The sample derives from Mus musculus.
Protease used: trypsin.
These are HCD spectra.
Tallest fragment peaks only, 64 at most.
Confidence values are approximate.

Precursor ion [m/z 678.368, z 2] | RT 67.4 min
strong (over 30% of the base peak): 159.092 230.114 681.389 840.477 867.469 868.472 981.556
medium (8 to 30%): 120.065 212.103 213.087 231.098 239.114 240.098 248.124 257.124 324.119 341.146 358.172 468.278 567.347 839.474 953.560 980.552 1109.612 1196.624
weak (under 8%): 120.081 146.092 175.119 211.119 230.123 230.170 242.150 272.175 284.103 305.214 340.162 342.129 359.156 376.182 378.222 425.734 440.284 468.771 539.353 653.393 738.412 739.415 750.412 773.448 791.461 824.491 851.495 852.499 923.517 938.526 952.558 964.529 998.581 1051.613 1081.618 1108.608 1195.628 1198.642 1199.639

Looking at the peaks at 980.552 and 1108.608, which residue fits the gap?
The residue matching the gap of 128.056 is glutamine (Q), residue mass 128.059.

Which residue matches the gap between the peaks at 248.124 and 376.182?
The gap comes to 128.058. The residue that fits is glutamine (Q), residue mass 128.059.

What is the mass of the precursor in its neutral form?
The expression (m/z − 1.00728) × 2 evaluates to 1354.721 Da.

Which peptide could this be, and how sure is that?
[TMTpro]-YVNWIQQT, probability 99%

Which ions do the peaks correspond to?
- y(1), 120.07
- y(2), 248.12
- y(3), 376.18
- b(1), 468.28
- b(2), 567.35
- b(3), 681.39
- b(4), 867.47
- b(5), 980.55
- b(6), 1108.61
- y(2)-H2O, 230.11
- y(2)-NH3, 231.10
- y(3)-H2O, 358.17
- y(3)-NH3, 359.16
- a(1), 440.28
- a(2), 539.35
- a(3), 653.39
- a(4), 839.47
- a(5), 952.56
- internal IQ, 242.15
- internal QQ, 257.12
- W immonium, 159.09
- cleaved tag, 305.21

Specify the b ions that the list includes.
b1, b2, b3, b4, b5 and b6.

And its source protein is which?
Trypsin (P00761, Sus scrofa), residues 220 to 227 (not unique: other genes encoding it, 1).